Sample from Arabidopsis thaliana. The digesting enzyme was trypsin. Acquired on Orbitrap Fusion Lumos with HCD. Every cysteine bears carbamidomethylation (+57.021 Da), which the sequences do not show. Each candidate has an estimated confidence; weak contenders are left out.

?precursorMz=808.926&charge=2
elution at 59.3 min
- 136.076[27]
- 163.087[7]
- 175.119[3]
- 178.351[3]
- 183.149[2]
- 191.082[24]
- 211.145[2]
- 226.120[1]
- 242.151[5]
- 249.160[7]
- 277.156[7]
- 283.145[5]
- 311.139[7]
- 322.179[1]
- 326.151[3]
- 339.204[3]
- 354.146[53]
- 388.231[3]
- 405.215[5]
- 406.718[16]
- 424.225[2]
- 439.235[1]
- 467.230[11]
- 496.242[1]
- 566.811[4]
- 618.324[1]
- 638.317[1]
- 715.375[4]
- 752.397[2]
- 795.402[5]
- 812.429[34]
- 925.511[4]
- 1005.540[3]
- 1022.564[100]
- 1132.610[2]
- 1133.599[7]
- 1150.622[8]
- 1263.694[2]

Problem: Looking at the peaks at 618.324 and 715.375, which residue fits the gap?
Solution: The residue matching the gap of 97.051 is proline (P), residue mass 97.053.

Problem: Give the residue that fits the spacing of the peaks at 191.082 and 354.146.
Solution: The spacing comes out at 163.064. That corresponds to tyrosine (Y), residue mass 163.063.

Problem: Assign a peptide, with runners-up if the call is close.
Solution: (carb)-FYLQPLPPTEAAAR
Assignment confidence: 90%
Runners-up: none in contention

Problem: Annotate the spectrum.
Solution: 136.076 = imm Y | 163.087 = a1 | 175.119 = y1 | 183.149 = int PL-CO | 191.082 = b1 | 211.145 = int PL | 226.120 = int QP | 242.151 = int LQ | 249.160 = int YL-CO | 277.156 = int YL | 326.151 = a2 | 339.204 = int LQP | 354.146 = b2 | 388.231 = y4 | 405.215 = int YLQ | 406.718 = y8²⁺ | 439.235 = a3 | 467.230 = b3 | 496.242 = int PPTEA | 566.811 = y11-H2O²⁺ | 618.324 = y6 | 715.375 = y7 | 795.402 = y8-NH3 | 812.429 = y8 | 925.511 = y9 | 1005.540 = y10-NH3 | 1022.564 = y10 | 1132.610 = y11-H2O | 1133.599 = y11-NH3 | 1150.622 = y11

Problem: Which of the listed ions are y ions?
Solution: y1, y4, y6, y7, y8, y9, y10 and y11.